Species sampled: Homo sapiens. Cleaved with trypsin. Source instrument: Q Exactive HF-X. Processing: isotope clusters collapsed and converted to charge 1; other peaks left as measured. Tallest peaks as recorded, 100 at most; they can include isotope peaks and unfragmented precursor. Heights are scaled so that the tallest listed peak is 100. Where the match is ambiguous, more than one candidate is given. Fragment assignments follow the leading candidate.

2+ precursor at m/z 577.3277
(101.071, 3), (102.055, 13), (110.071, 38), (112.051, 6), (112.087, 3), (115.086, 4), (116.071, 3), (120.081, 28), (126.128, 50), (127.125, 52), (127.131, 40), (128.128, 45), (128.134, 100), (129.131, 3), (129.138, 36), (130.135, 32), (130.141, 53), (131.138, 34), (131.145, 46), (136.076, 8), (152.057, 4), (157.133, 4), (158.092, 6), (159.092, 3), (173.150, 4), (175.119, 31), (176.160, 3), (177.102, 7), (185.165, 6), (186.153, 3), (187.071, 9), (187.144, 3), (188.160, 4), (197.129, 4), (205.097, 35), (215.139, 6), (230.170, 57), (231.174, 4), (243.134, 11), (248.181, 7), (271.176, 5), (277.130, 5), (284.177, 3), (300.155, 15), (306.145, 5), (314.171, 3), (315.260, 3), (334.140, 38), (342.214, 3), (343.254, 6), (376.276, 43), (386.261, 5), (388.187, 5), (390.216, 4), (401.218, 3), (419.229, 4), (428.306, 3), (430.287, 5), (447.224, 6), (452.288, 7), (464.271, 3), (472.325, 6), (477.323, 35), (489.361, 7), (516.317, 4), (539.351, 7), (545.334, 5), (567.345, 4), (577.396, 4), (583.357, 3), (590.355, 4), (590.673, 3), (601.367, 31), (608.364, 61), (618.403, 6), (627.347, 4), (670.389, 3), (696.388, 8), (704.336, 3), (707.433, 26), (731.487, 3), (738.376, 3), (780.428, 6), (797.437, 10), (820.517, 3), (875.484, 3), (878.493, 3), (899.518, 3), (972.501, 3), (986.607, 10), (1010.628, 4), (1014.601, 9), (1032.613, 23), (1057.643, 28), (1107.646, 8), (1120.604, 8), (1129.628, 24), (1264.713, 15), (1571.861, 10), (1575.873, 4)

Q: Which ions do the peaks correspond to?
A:
376.276	y_1
477.323	y_2
608.364	y_3
707.433	y_4
820.517	y_5
205.097	b_2
334.140	b_3
447.224	b_4
590.355	y_3-H2O
177.102	a_2
306.145	a_3
419.229	a_4
300.155	GEL internal
102.055	E immonium
120.081	F immonium
230.170	intact tag
126.128	reporter ion
127.125	reporter ion
127.131	reporter ion
128.128	reporter ion
128.134	reporter ion
129.131	reporter ion
129.138	reporter ion
130.135	reporter ion
130.141	reporter ion
131.138	reporter ion
131.145	reporter ion
231.174	intact tag M+1

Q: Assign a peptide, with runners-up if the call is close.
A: FGELVMTK[+229.1629]
Assignment confidence: secure, 99%

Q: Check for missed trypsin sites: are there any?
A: There are none.

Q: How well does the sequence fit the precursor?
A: The theoretical m/z is 577.3281, which gives an error of -0.6 ppm.